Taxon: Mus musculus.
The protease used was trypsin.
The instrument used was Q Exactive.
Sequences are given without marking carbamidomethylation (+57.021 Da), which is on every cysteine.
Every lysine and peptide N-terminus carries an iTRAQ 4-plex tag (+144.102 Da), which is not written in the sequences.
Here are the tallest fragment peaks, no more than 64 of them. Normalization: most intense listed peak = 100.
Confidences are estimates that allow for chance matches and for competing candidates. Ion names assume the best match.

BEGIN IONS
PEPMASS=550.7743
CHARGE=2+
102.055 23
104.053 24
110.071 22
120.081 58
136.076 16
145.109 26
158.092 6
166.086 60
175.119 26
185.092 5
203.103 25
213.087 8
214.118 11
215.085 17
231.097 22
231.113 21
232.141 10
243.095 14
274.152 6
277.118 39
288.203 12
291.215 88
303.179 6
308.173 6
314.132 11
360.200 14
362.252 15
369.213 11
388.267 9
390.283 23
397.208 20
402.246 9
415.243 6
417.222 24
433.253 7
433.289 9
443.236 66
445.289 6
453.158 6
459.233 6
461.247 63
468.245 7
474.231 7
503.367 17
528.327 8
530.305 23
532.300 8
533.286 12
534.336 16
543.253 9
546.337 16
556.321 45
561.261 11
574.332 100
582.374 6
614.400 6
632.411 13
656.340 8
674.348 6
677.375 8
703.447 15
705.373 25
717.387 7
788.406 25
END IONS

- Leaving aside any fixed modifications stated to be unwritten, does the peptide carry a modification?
  Modifications to report: none.

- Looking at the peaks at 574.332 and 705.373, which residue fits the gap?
  Subtraction gives 131.041, which matches the residue mass of methionine (M) (131.040).

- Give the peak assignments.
  m/z 166.086: y1 +F
m/z 232.141: b1 +S
m/z 303.179: b2 +A
m/z 360.200: b3 +G
m/z 461.247: b4 +T
m/z 574.332: b5 +L
m/z 705.373: b6 +M
m/z 277.118: y2-H2O
m/z 443.236: b4-H2O
m/z 556.321: b5-H2O
m/z 788.406: b7-H2O
m/z 433.253: a4
m/z 546.337: a5
m/z 677.375: a6
m/z 203.103: int. TE-CO
m/z 213.087: int. TE-H2O
m/z 231.097: int. TE
m/z 102.055: imm(E)
m/z 104.053: imm(M)
m/z 120.081: imm(F)
m/z 145.109: cleaved tag

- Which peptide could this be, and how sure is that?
  1) SAGTLMTEF (confidence 99%)